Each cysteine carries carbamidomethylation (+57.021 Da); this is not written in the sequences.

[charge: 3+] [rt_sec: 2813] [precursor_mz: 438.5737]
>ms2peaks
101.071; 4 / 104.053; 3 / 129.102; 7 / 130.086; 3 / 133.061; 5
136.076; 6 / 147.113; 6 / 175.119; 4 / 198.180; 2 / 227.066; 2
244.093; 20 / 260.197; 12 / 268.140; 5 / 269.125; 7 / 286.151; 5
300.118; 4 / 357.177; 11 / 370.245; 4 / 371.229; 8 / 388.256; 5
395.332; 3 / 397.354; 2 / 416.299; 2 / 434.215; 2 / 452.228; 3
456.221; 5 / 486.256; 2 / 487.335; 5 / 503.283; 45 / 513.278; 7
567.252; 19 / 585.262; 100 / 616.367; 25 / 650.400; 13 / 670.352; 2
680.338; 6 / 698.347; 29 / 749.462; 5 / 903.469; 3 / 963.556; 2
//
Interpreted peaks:
147.113 → y1
260.197 → y2
388.256 → y3
503.283 → y4
616.367 → y5
286.151 → b2
585.262 → b5
698.347 → b6
129.102 → y1-H2O
130.086 → y1-NH3
370.245 → y3-H2O
371.229 → y3-NH3
486.256 → y4-NH3
268.140 → b2-H2O
269.125 → b2-NH3
452.228 → b4-H2O
567.252 → b5-H2O
680.338 → b6-H2O
670.352 → a6
244.093 → int(DQ)
300.118 → int(PSD)
357.177 → int(IDQ)
456.221 → int(RPSD)
101.071 → imm(Q)
Putative peptide: ERPSDLIDQLK
Confidence in the match: secure, 99%
Mods: none
Monoisotopic mass: 1312.6987 Da
Stretches of unproven order: E1-R2, P3-D5

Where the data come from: Species sampled: Schistosoma mansoni. Recorded for this sample: material: esophageal fragment; time: adult, 45 days after mouse infection. The peptides result from digestion with trypsin.